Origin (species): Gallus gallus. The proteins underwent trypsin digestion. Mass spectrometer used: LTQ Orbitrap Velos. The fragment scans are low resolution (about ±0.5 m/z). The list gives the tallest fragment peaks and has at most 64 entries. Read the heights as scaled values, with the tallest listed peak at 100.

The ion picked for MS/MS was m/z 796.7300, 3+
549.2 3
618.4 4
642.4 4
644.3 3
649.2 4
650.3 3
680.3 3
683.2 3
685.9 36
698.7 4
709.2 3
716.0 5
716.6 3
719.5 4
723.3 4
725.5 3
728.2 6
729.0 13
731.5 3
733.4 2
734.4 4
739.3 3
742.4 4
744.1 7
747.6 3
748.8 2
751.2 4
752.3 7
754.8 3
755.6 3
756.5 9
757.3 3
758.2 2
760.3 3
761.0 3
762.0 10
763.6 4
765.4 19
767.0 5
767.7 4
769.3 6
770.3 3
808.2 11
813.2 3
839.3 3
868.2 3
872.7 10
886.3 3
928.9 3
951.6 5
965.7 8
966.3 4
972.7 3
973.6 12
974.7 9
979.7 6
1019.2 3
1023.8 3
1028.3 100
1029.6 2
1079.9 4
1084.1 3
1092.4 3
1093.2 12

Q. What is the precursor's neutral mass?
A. Using (m/z − 1.00728) × 3, the mass is 2387.168 Da.

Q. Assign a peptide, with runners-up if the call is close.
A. GFEPTLEALFGEKGFFPDTASK (prob. 0.99)

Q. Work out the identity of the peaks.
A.
| m/z | ion |
|---|---|
| 618.4 | y6 |
| 685.9 | y19^3 |
| 729.0 | y20^3 |
| 756.5 | b7-H2O |
| 757.3 | b7-H2O 13C |
| 765.4 | y7 |
| 808.2 | y15^2 |
| 872.7 | y16^2 |
| 1028.3 | y19^2 |

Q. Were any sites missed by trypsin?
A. n = 1; after K13.

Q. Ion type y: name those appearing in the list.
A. y6, y7, y15, y16, y19 and y20.

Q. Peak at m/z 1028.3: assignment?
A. m/z: 1028.3 | Ion: y19^2 | Description: the last 19 residues (PTLEALFGEKGFFPDTASK), charge 2+

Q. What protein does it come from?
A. Apolipoprotein B (APOB, A0A8V0XV56), residues 688 to 709.